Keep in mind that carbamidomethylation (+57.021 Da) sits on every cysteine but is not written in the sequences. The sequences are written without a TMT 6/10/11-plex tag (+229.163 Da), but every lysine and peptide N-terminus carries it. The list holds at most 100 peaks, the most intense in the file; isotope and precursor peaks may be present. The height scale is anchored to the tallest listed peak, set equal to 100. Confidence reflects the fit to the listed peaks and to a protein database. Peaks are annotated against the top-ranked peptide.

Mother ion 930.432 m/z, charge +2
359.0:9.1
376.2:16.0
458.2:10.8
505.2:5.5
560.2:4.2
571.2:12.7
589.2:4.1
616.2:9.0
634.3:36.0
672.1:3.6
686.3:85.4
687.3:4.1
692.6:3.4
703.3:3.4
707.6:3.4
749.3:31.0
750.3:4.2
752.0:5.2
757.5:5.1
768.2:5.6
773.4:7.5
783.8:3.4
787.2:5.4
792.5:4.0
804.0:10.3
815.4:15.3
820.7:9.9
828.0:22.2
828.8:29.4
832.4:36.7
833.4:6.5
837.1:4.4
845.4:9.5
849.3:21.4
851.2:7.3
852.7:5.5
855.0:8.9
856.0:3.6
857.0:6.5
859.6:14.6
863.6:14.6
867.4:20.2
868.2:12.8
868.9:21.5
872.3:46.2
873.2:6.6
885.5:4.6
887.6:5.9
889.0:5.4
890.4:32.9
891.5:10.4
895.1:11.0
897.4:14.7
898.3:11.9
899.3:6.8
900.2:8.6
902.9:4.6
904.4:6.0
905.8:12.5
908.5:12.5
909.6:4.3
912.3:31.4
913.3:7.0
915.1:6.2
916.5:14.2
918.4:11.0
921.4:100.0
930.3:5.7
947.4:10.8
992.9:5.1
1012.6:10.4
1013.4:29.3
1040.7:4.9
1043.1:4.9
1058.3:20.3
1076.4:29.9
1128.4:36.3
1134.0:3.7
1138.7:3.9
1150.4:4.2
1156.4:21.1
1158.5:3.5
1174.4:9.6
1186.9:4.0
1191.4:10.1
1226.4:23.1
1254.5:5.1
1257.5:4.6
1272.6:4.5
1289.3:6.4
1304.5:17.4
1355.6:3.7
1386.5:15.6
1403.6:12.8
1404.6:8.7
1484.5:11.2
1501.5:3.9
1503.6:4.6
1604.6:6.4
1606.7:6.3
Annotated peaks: 376.2 y1; 505.2 y2; 634.3 y3; 749.3 y4; 1174.4 y7; 1501.5 y10; 359.0 b1; 458.2 b2; 571.2 b3; 686.3 b4; 815.4 b5; 1226.4 b8; 1355.6 b9; 1484.5 b10; 616.2 y3-H2O; 832.4 y5-H3PO4; 947.4 y6-H3PO4; 1076.4 y7-H3PO4; 1156.4 y7-H2O; 1191.4 y8-H3PO4; 1304.5 y9-H3PO4; 1403.6 y10-H3PO4; 1013.4 b7-H3PO4; 1128.4 b8-H3PO4; 1257.5 b9-H3PO4; 1386.5 b10-H3PO4; 912.3 b6-H2O or y5-H2O; 921.4 p-H2O++; 687.3 b4 isotope; 750.3 y4 isotope; 833.4 y5-H3PO4 isotope; 1404.6 y10-H3PO4 isotope
Proposed peptide: EVLDEDT[+79.9663]DEEK (99%)
Modifications: phosphorylation on T7; Elemental formula: C69[13C]8H125N14[15N]2O34P; Calculated mass: 1858.8491 Da; Backbone bonds with an ion: 9 of 10; Protein's organism: Homo sapiens; Observed mass: 1858.849 Da; Residues the ladder does not order: D6-T7

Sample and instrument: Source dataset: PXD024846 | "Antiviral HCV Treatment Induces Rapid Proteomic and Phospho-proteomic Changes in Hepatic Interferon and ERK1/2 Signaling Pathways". Source species: Homo sapiens. The instrument was Orbitrap Fusion. Expect fragment mass errors of up to 0.5 m/z.